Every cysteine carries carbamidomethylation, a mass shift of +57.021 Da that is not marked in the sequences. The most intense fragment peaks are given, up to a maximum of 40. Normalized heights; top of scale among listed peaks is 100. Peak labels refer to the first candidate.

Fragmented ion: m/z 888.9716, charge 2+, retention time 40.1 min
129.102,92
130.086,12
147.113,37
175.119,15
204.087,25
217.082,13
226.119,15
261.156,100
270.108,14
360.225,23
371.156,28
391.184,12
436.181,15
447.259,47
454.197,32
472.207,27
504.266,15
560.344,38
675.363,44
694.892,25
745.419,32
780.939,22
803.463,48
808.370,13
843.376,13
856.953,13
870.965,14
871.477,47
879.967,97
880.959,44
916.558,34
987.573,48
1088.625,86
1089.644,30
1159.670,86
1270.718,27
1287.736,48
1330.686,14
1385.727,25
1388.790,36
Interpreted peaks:
129.102 y1-H2O
130.086 y1-NH3
147.113 y1
217.082 b2
261.156 y2
270.108 b3-H2O
360.225 y3
371.156 b4-H2O
447.259 y4
472.207 b5-H2O
560.344 y5
675.363 y6
694.892 y13++
745.419 y14++
780.939 y15++
803.463 y7
843.376 b9-H2O
879.967 parent-H2O++
916.558 y8
987.573 y9
1088.625 y10
1159.670 y11
1270.718 y12-NH3
1287.736 y12
1330.686 b13
1388.790 y13
Possible identities: {"ESATTQATALKDISVNK": 0.99}
Formula: C74H129N21O29 | Monoisotopic mass: 1775.9265 Da | Precursor mass error: +1.2 ppm | Intensity explained: 78% | Bond coverage: 15 of 16 | Measured neutral mass: 1775.929 Da | Stretches of unproven order: E1-S2

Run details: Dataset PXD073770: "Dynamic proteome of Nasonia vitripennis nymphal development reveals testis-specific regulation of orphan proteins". The sample was prepared from Nasonia vitripennis. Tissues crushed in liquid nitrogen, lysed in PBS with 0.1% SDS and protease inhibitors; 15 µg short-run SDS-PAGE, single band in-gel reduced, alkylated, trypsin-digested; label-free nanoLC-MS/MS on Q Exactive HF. Digestion was done with trypsin. The instrument was Q Exactive HF.